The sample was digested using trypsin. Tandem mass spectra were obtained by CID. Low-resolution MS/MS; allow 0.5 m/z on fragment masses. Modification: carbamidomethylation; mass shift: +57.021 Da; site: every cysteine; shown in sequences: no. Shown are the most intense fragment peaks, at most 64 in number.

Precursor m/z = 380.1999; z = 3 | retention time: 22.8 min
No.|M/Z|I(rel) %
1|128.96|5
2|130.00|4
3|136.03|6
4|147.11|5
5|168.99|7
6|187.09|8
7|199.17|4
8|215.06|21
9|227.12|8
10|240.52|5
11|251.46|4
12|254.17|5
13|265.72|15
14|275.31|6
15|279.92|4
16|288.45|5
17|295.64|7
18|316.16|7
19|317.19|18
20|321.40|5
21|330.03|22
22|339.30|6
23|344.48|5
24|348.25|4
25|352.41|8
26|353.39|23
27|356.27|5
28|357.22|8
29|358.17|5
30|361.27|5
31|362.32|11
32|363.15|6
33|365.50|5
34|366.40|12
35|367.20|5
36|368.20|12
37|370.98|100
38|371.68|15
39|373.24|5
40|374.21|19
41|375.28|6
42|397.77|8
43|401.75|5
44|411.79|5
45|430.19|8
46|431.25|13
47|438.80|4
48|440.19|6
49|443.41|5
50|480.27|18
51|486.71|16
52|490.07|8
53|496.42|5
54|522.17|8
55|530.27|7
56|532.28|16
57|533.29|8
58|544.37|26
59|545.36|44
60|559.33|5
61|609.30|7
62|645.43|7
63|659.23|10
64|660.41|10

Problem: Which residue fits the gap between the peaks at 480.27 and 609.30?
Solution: It works out to 129.03, which fits glutamate (E) (residue mass 129.04).

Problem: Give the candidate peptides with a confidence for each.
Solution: PRFEEYGLK (confidence 0.99)

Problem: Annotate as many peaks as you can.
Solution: 136.03 -> imm. Y | 147.11 -> y1 | 254.17 -> b2 | 265.72 -> b4(2+) | 317.19 -> y3 | 330.03 -> b5(2+) | 373.24 -> a3 | 374.21 -> precursor-H2O(3+) | 431.25 -> b7-H2O(2+) | 480.27 -> y4 | 530.27 -> b4 | 609.30 -> y5 | 659.23 -> b5

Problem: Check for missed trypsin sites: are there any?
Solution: After R2; 1 in total.